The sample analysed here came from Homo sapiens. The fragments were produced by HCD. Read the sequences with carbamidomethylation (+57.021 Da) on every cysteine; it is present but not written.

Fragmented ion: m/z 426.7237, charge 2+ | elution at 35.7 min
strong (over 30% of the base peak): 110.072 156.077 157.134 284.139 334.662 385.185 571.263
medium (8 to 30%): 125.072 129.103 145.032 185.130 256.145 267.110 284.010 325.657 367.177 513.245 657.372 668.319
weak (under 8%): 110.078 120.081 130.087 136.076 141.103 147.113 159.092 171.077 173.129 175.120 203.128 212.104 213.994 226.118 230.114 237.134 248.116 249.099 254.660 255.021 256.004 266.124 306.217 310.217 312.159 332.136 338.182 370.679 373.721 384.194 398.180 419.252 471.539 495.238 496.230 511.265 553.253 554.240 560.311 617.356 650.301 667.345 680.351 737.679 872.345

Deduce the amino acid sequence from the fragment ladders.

The precursor is at m/z 426.7237, its charge is 2+, and its neutral mass is 851.433 Da.

y-ion series, C-terminus onward, starting at 19.018 (water plus a proton):
y1 156.077: +137.059 = H
y2 284.139: +128.062 = Q
y3 385.185: +101.046 = T
y4 571.263: +186.078 = W
y5 668.319: +97.056 = P
Last y ion to whole peptide (MH+): 184.12 = maybe A + L/I; order not shown

These steps get as far as [184.12]PWTQH, leaving the gaps open.

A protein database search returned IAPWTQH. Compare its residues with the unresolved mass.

IA accounts for the 184.12 gap (calc. 184.121).
Peptide mass: 851.429 Da (calculated).

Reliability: near certain
Assigned peaks: 156.077 = y1; 284.139 = y2; 385.185 = y3; 571.263 = y4; 668.319 = y5; 334.662 = y5 2+; 185.130 = b2; 266.124 = y2-H2O; 267.110 = y2-NH3; 367.177 = y3-H2O; 553.253 = y4-H2O; 554.240 = y4-NH3; 650.301 = y5-H2O; 325.657 = y5-H2O 2+; 680.351 = b6-NH3; 157.134 = a2; 212.104 = int TQ-H2O; 230.114 = int TQ; 513.245 = int PWTQ; 110.072 = immonium H; 159.092 = immonium W